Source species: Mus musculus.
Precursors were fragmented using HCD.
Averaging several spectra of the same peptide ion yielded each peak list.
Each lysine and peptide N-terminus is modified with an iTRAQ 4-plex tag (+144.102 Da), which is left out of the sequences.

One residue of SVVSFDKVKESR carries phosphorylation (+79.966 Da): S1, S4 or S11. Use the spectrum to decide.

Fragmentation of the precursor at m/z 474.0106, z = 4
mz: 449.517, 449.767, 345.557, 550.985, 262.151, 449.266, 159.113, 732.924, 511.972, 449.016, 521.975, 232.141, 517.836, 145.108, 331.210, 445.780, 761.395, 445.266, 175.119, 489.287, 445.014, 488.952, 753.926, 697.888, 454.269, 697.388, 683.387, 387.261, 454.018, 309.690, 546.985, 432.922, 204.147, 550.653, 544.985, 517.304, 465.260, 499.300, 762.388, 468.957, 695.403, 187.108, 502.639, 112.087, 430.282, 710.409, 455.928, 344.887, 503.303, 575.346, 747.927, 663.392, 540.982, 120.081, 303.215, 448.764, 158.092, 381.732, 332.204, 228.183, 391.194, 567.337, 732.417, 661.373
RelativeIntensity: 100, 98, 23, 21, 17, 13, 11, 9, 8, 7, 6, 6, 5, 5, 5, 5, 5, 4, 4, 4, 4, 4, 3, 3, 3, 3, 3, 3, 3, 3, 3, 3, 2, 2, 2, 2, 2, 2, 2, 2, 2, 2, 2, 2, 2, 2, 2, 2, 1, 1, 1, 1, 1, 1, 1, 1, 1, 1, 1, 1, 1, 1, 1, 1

Evidence: b1 at 232.141, b2 at 331.210 and b3 at 430.282. Fits S4. Does not fit S1. Supporting ion data: y2 at 262.151, y6 3+ at 345.557 and y6 2+ at 517.836. Fit: S4, not S11. The position is S4, as in SVVS[Phospho]FDKVKESR.

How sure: 99%
Annotated peaks:
112.09: immonium R-NH3
120.08: immonium F
145.11: whole tag
158.09: y1-NH3
175.12: y1
204.15: a1
232.14: b1
262.15: y2
303.22: a2
331.21: b2
345.56: y6 3+
381.73: y5 2+
391.19: y3
430.28: b3
432.92: y8 3+
449.52: prec-H3PO4 4+
449.77: prec-H3PO4 4+ isotope
499.30: b4-H3PO4
517.30: b7-H3PO4 2+
517.84: y6 2+
575.35: y7 2+
663.39: y4
683.39: y9-H3PO4 2+
732.92: y10-H3PO4 2+
761.40: b6-H3PO4
762.39: b6-H3PO4 isotope